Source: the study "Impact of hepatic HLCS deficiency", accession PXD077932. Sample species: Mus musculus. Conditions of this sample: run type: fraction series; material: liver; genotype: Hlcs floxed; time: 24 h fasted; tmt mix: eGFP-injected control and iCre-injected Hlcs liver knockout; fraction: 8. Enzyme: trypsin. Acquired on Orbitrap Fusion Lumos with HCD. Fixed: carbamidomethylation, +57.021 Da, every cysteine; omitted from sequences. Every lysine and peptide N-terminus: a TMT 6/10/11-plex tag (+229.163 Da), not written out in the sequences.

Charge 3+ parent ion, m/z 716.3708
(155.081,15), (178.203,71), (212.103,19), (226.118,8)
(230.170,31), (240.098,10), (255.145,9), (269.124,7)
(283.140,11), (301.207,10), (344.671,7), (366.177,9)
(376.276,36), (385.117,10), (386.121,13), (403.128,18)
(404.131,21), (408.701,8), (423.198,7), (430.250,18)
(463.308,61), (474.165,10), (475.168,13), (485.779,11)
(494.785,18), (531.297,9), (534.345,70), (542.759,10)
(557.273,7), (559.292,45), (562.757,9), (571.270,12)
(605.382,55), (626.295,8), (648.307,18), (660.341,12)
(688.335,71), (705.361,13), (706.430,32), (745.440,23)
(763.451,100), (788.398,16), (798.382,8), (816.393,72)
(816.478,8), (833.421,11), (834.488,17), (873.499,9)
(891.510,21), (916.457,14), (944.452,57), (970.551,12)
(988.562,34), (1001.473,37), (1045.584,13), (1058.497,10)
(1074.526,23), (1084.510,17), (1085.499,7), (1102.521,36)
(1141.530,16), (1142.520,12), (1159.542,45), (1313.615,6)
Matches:
- AEEEQQGTGPGAGTAASK, high
PTMs: only the fixed ones | Molecular formula: C83[13C]8H149N23[15N]2O34 | Precursor error: -0.1 ppm | Intensity explained: 79% | Backbone bonds with an ion: 17 of 17 | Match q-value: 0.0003 | Protein's organism: Mus musculus | Residues whose order the peaks leave open: none
Matched peaks:
155.081,internal GP
212.103,internal GPG
226.118,internal PGA
230.170,intact tag
283.140,internal GPGA
301.207,b1
376.276,y1
430.250,b2
463.308,y2
485.779,y9-H2O²⁺
494.785,y9²⁺
531.297,a3
534.345,y3
559.292,b3
605.382,y4
660.341,a4
688.335,b4
706.430,y5
745.440,y6-H2O
763.451,y6
788.398,a5
798.382,b5-H2O
816.393,b5
816.478,y7-H2O
834.488,y7
873.499,y8-H2O
891.510,y8
916.457,a6
944.452,b6
970.551,y9-H2O
988.562,y9
1001.473,b7
1045.584,y10
1074.526,a8
1084.510,b8-H2O
1085.499,b8-NH3
1102.521,b8
1141.530,b9-H2O
1142.520,b9-NH3
1159.542,b9
1313.615,b11